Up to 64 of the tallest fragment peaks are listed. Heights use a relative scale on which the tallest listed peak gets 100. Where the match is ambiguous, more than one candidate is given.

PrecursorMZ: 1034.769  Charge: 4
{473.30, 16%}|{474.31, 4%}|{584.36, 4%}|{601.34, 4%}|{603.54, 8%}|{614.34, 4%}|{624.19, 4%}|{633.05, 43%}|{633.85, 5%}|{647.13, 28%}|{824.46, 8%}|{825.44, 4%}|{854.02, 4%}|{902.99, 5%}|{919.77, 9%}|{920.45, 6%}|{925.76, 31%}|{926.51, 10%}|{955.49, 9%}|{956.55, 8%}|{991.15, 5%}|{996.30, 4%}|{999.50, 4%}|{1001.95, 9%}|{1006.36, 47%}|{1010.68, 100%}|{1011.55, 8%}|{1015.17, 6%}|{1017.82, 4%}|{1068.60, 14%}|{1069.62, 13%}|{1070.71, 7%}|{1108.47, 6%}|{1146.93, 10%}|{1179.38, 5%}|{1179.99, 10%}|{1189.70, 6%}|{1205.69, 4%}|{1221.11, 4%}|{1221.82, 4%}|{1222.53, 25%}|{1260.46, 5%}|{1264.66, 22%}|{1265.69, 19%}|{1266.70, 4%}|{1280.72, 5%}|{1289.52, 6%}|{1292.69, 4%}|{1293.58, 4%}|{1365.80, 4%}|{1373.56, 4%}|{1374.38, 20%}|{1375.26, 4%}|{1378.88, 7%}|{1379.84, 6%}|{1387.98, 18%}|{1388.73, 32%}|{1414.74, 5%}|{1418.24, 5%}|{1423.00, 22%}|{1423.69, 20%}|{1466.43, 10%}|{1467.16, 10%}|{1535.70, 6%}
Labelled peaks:
473.30 y2 +PK(tmt)
601.34 y3 +Q
1264.66 y9
633.05 y9++
999.50 y15++
1374.38 y21++
1423.00 y22++ +P
1466.43 y23++ +S
614.34 b4
824.46 b6 +PL
955.49 b7 +M
1068.60 b8 +I
1205.69 b9 +H
603.54 b9++
1292.69 b10 +S
647.13 b10++
1006.36 b16++
1387.98 b23-H3PO4++
925.76 b23-H3PO4+++
1010.68 precursor-H3PO4++++
474.31 y2 isotope
825.44 b6 isotope
1265.69 y9 isotope
1293.58 b10 isotope
Putative peptide: (tmt)-EAPSPLMIHSPQMSQFQSLTHQS(ph)PPQQNVQPK(tmt)
Confidence: 55%
Also possible: (tmt)-EAPSPLMIHSPQMSQFQS(ph)LTHQSPPQQNVQPK(tmt) (prob. 25%); (tmt)-EAPSPLMIHSPQMSQFQSLT(ph)HQSPPQQNVQPK(tmt) (prob. 10%)
From protein: Bromodomain-containing protein 4 (BRD4, O60885) | Position in protein: 1061-1092 | Protein's organism: Homo sapiens | Neutral mass: 4135.047 Da

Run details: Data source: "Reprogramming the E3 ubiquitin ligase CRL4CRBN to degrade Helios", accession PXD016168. Organism of origin: Homo sapiens. Experimental condition: run type: fraction series; strain: Jurkat; material: cells; health: T-cell acute lymphoblastic leukemia cell line; time: 4 hours; tmt channels: vehicle (DMSO) x3, ALV1 1 µM, ALV2 1 µM; fraction: 3. The protein sample was treated with trypsin for digestion. The mass spectrometer used was Orbitrap Fusion Lumos, with CID as the fragmentation method. Fragments were measured at unit resolution, so match them within 0.5 m/z.